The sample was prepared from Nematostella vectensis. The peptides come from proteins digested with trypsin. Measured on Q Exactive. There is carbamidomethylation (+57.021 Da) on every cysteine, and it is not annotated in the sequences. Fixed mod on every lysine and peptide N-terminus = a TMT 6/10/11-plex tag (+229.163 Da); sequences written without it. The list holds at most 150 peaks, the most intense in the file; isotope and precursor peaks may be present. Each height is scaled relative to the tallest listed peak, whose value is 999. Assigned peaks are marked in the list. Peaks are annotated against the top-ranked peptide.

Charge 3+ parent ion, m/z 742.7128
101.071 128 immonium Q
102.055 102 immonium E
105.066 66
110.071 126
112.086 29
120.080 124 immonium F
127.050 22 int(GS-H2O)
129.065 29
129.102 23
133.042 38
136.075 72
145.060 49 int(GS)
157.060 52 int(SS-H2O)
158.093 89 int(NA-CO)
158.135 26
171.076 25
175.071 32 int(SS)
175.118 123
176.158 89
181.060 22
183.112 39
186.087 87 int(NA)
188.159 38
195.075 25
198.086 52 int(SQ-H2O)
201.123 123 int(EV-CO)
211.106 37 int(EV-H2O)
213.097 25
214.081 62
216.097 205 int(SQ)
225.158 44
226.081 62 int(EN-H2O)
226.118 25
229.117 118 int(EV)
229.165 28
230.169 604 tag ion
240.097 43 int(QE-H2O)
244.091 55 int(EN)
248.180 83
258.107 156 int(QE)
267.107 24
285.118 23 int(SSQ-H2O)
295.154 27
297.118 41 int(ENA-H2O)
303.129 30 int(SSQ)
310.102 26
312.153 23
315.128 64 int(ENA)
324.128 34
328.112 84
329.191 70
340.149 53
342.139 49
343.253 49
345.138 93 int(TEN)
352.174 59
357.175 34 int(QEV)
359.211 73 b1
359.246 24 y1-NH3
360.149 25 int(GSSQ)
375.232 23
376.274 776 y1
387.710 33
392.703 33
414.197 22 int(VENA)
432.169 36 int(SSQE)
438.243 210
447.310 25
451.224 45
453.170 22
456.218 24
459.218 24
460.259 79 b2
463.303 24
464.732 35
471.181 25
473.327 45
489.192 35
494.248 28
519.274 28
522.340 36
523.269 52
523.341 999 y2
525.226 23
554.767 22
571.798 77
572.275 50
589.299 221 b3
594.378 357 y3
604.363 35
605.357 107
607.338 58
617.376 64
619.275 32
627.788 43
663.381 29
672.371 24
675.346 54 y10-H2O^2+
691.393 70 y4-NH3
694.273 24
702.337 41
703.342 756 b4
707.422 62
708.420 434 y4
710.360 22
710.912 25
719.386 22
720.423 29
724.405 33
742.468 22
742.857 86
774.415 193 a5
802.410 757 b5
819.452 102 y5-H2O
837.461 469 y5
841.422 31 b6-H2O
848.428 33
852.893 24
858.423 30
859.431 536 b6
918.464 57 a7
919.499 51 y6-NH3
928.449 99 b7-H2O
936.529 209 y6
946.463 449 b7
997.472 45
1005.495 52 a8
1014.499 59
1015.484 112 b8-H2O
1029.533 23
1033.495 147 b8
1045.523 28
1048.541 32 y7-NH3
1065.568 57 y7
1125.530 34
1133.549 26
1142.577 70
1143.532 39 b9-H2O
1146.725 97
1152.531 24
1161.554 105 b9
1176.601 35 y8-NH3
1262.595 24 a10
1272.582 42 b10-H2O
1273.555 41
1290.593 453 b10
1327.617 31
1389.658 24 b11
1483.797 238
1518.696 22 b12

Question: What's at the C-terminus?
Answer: K, that is, lysine.

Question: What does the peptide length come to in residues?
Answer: 16 residues long.

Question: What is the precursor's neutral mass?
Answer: Result 2225.117 Da; calc: (m/z − 1.00728) × 3.

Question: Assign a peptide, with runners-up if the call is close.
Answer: ETENVGSSQEVENAFK (99%)

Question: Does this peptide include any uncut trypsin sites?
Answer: Count: 0.

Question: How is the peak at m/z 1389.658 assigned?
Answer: The annotation at m/z 1389.658 is b11, which stands for the first 11 residues (ETENVGSSQEV), charge 1+.

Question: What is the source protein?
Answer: EF-hand domain-containing protein (NEMVEDRAFT_v1g153193, A8DV03), residues 326 to 341.